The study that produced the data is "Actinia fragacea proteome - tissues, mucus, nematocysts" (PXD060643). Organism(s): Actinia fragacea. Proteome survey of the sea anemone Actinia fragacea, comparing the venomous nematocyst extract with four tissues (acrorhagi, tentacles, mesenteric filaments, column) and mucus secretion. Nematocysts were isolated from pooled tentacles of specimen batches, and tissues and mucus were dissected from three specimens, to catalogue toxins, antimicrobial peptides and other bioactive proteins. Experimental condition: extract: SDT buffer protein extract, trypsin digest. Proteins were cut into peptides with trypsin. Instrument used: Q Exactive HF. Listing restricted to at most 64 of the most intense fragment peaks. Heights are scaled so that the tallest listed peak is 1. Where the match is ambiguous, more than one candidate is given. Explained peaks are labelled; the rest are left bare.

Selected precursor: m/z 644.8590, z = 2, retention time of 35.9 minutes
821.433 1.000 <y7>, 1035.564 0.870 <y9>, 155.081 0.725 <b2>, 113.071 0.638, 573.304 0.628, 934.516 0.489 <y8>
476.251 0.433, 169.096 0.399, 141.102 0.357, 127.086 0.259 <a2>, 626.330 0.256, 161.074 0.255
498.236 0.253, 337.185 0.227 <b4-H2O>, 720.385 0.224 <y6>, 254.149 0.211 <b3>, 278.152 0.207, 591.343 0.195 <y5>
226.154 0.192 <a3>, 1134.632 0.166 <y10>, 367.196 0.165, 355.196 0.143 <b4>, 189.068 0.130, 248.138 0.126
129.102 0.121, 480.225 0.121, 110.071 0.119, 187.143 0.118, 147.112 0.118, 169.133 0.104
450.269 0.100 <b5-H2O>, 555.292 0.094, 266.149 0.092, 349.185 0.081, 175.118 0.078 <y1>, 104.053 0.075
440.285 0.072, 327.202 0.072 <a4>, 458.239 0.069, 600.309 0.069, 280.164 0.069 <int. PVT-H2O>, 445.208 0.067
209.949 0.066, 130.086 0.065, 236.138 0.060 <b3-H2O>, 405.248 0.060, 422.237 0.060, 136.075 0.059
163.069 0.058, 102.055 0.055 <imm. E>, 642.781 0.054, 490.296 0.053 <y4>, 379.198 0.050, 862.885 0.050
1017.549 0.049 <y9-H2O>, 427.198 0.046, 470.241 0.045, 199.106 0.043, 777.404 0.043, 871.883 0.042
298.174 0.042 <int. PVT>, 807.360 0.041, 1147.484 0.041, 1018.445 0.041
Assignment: GPVTITETTITR
Match confidence: 0.99
Mods: none
Theoretical neutral mass: 1287.7034 Da
Matched intensity: 47%
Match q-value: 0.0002
Neutral mass: 1287.703 Da